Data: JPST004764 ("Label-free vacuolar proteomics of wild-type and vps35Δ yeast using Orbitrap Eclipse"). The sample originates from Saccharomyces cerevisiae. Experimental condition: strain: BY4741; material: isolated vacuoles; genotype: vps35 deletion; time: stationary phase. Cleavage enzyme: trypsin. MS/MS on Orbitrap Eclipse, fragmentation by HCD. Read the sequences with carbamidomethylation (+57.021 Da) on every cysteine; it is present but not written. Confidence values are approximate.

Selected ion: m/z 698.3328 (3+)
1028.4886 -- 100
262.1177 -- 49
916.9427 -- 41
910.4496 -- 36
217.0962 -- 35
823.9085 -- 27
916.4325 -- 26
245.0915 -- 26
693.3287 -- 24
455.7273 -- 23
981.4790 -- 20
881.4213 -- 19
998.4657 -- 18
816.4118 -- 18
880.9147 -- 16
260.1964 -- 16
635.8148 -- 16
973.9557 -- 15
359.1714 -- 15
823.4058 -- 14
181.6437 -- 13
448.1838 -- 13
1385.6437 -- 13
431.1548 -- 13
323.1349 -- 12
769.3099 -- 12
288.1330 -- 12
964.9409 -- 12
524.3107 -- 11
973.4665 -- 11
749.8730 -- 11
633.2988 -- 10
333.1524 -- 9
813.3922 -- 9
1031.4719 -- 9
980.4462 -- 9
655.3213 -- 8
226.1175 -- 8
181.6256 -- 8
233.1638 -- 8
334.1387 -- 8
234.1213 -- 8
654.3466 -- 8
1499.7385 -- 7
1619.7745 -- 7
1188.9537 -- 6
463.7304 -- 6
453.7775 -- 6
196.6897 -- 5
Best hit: FNADFIDNKPDYETYIK
Match confidence: 0.99
Other candidates: n/a
Modified residues: none
Theoretical neutral mass: 2091.9789 Da
Mass error: -1.1 ppm
Explained intensity: 57%
Backbone bonds with an ion: 12 of 16
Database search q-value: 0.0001
Protein's organism: Saccharomyces cerevisiae
Peaks accounted for:
mz,ion
260.20,y2
524.31,y4
816.41,y6
1028.49,y8
635.81,y10^2
1385.64,y11
693.33,y11^2
749.87,y12^2
823.41,y13^2
880.91,y14^2
916.43,y15^2
973.47,y16^2
262.12,b2
333.15,b3
448.18,b4
973.96,b16^2
245.09,b2-NH3
431.15,b4-NH3
964.94,b16-H2O^2
234.12,a2
334.14,int(ADF)
823.91,y13^2+i
881.42,y14^2+i